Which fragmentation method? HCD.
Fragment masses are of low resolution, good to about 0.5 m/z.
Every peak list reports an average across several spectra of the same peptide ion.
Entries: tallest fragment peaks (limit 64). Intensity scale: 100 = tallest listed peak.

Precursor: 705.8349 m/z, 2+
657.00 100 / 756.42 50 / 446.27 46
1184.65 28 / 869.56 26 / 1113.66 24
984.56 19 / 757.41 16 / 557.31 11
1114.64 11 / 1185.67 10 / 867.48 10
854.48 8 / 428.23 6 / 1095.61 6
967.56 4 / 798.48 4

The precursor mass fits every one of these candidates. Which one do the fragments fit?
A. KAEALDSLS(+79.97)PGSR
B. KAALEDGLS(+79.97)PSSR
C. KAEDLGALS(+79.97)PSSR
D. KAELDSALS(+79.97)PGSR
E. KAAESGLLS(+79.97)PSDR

The answer is KAEDLGALS(+79.97)PSSR, option C. The matched b and y ions number 0 for A, 2 for B, 5 for C, 2 for D and 2 for E.

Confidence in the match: confident, 98%
Ions assigned:
657.00,prec-H3PO4 2+
756.42,y8-H3PO4
446.27,y4
1184.65,y12-H3PO4
869.56,y9-H3PO4
1113.66,y11-H3PO4
984.56,y10-H3PO4
757.41,y8-H3PO4 M+1
557.31,b5
1114.64,y11-H3PO4 M+1
1185.67,y12-H3PO4 M+1
867.48,b9-H3PO4
854.48,y8
428.23,y4-H2O
967.56,y9
798.48,b8